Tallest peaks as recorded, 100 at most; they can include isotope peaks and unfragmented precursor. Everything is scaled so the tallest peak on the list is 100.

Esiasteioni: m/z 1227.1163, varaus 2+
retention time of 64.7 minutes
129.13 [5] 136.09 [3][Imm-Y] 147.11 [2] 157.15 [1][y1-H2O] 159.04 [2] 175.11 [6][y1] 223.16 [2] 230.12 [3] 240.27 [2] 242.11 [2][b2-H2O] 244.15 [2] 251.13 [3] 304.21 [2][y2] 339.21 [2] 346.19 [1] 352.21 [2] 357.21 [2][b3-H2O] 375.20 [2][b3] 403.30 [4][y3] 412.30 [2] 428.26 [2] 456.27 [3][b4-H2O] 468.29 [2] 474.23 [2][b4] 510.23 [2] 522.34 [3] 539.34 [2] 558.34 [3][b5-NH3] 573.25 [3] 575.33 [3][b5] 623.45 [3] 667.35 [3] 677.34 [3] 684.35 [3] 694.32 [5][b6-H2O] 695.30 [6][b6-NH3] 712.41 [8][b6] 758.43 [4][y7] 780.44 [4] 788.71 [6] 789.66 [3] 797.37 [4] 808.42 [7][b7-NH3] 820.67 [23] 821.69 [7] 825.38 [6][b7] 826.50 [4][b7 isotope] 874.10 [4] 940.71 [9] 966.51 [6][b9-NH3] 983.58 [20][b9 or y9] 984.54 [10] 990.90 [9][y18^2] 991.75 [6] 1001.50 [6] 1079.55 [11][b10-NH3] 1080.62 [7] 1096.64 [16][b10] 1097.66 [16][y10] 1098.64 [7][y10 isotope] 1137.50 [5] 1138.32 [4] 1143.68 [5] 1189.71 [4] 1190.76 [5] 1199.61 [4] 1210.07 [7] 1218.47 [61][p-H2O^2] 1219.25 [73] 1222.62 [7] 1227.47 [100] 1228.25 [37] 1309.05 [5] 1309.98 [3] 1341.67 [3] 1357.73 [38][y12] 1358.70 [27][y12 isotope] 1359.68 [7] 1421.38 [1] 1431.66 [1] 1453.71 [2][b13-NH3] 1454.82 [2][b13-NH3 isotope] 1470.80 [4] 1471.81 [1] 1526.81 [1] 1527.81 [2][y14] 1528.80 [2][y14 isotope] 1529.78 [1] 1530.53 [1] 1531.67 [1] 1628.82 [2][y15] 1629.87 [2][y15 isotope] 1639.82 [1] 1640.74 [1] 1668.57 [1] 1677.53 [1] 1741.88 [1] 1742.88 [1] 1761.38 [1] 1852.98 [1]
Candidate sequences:
* QMDVTHLTGLPYNPQGQGIVER	99%
Elemental formula: C106H169N31O34S; Precursor error: +0.5 ppm; Share of listed intensity explained: 41%; Cleavages seen: 12 of 21; Measured neutral mass: 2452.218 Da; Order taken from the database: Q1-D3, G9-L10, P11-Y12, N13-Q15, G16-I19

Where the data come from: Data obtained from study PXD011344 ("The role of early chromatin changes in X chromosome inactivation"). The sample analysed here came from Mus musculus. The study examines the order of chromatin and transcription changes during X chromosome loss of activity, induced by doxycycline-driven Xist expression in female mouse embryonic stem cells. To find HDAC3 interaction partners, anti-FLAG immunoprecipitations from endogenously 3xFLAG-tagged HDAC3 cells were compared with untagged parental cells by label-free mass spectrometry, in five replicates each. Experimental condition: strain: TX1072 female embryonic stem cell line or derived clone; material: embryonic stem cell nuclear extract; extract: anti-FLAG immunoprecipitation, on-bead digest. The proteins had been digested by trypsin. Spectra were recorded on Orbitrap Fusion using HCD fragmentation. Fragment m/z values are accurate only to about 0.5.